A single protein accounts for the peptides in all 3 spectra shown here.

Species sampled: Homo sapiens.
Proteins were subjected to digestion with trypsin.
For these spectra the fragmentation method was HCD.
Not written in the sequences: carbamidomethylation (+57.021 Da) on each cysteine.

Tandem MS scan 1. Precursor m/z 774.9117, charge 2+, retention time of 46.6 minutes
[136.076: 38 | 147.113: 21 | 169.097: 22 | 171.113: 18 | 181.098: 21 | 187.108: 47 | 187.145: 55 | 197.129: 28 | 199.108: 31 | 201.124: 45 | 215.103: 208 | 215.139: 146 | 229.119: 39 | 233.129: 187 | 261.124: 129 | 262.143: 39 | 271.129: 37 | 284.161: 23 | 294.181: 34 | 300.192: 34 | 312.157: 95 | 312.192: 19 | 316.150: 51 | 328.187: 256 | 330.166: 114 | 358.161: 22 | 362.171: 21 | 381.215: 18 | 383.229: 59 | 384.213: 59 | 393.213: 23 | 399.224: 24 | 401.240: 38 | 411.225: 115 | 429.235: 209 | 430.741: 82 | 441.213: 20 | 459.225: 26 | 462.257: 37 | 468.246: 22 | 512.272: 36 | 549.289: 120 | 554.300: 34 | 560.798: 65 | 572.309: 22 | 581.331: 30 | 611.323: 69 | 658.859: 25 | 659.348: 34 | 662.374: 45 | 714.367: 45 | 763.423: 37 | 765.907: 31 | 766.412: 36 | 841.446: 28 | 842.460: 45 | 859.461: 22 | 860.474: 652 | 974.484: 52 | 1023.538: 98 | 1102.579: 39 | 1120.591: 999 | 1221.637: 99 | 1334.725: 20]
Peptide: VDLTPYPTISSIN[+0.9840]K - 0.99
Explained peaks:
  147.113 y1
  262.143 y2
  462.257 y4
  549.289 y5
  662.374 y6
  763.423 y7
  860.474 y8
  430.741 y8++
  1023.538 y9
  512.272 y9++
  1120.591 y10
  560.798 y10++
  1221.637 y11
  611.323 y11++
  1334.725 y12
  215.103 b2
  328.187 b3
  429.235 b4
  842.460 y8-H2O
  1102.579 y10-H2O
  658.859 y12-H2O++
  659.348 y12-NH3++
  411.225 b4-H2O
  187.108 a2
  300.192 a3
  401.240 a4
  765.907 p-H2O++
  171.113 int(TP-CO)
  181.098 int(TP-H2O)
  187.145 int(LT-CO)
  197.129 int(LT-H2O)
  199.108 int(TP)
  201.124 int(IS)
  215.139 int(LT)
  229.119 int(DL)
  233.129 int(PY-CO)
  261.124 int(PY)
  294.181 int(LTP-H2O)
  312.157 int(DLT-H2O)
  312.192 int(LTP)
  316.150 int(SIN[+0.9840])
  330.166 int(DLT)
  362.171 int(TPY)
  399.224 int(PTIS)
  459.225 int(TPYP)
  572.309 int(PYPTI)
  136.076 Imm-Y
  766.412 p-H2O++ M+1

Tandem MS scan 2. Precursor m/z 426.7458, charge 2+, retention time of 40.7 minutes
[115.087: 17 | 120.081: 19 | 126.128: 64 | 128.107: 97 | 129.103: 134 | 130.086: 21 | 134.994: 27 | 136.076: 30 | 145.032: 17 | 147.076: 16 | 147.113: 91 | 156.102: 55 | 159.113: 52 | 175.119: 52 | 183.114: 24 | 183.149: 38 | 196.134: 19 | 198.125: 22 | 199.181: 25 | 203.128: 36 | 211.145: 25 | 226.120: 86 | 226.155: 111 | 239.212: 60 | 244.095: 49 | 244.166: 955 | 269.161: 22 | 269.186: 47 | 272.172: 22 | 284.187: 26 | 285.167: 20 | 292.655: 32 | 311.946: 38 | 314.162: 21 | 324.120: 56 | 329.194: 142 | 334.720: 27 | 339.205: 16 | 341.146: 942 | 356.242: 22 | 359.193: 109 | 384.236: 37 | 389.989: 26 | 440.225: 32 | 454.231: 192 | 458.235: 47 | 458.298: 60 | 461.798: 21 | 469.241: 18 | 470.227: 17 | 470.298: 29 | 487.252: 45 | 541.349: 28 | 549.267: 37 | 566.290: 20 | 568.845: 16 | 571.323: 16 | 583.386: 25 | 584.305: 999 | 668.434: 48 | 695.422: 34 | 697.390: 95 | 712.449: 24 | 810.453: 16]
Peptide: [+42.0106]-LLPQDPK - 0.99
Explained peaks:
  147.113 y1
  244.166 y2
  359.193 y3
  487.252 y4
  584.305 y5
  292.655 y5++
  697.390 y6
  156.102 b1
  269.186 b2
  129.103 y1-H2O
  130.086 y1-NH3
  226.155 y2-H2O
  469.241 y4-H2O
  470.227 y4-NH3
  566.290 y5-H2O
  128.107 a1
  183.149 int(LP-CO)
  198.125 int(PQ-CO)
  211.145 int(LP)
  226.120 int(PQ)
  244.095 int(QD)
  339.205 int(LPQ)
  341.146 int(PQD)
  454.231 int(LPQD)

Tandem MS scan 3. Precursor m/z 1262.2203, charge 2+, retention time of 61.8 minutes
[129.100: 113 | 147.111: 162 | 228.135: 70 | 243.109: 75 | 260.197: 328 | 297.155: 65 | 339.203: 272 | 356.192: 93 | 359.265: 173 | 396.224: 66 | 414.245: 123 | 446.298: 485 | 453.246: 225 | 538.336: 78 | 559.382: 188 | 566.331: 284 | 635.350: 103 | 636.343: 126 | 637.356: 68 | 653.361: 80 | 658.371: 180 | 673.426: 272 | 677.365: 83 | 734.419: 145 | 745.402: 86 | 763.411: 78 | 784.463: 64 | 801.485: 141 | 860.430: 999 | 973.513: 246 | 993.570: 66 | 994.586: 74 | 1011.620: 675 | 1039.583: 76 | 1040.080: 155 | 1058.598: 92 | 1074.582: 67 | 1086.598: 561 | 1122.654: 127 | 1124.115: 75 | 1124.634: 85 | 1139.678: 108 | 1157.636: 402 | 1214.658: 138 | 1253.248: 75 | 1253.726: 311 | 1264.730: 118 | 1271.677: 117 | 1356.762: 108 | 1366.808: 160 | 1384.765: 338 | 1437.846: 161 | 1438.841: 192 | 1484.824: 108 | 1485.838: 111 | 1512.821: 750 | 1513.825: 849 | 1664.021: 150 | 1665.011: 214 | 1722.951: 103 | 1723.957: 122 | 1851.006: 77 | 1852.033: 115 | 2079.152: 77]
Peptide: ASVRMISDLIAGGIQPLQNLSVLK - 0.99
Explained peaks:
  147.111 y1
  260.197 y2
  359.265 y3
  446.298 y4
  559.382 y5
  673.426 y6
  801.485 y7
  1011.620 y9
  1139.678 y10
  1366.808 y13
  1437.846 y14
  1664.021 y16
  414.245 b4
  658.371 b6
  745.402 b7
  860.430 b8
  973.513 b9
  1086.598 b10
  1157.636 b11
  1214.658 b12
  1271.677 b13
  636.343 b13++
  1384.765 b14
  1512.821 b15
  1722.951 b17
  1851.006 b18
  1039.583 b20++
  784.463 y7-NH3
  994.586 y9-NH3
  1122.654 y10-NH3
  1074.582 b21-NH3++
  1124.115 b22-NH3++
  1058.598 a10
  1356.762 a14
  1484.824 a15
  228.135 int(NL)
  243.109 int(QN)
  339.203 int(IQP)
  356.192 int(LQN)
  396.224 int(GIQP)
  453.246 int(PLQN)
  566.331 int(PLQNL)
  653.361 int(PLQNLS)
  1040.080 b20++ M+1
  1438.841 y14 M+1
  1485.838 a15 M+1
  1513.825 b15 M+1
  1665.011 y16 M+1
  1723.957 b17 M+1

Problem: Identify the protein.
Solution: Maleylacetoacetate isomerase (GSTZ1, O43708).

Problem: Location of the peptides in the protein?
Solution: LLPQDPK (88-94), ASVRMISDLIAGGIQPLQNLSVLK (97-120), VDLTPYPTISSINK (178-191).

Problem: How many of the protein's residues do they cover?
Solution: They cover 21% of the protein, 45 of its 216 residues.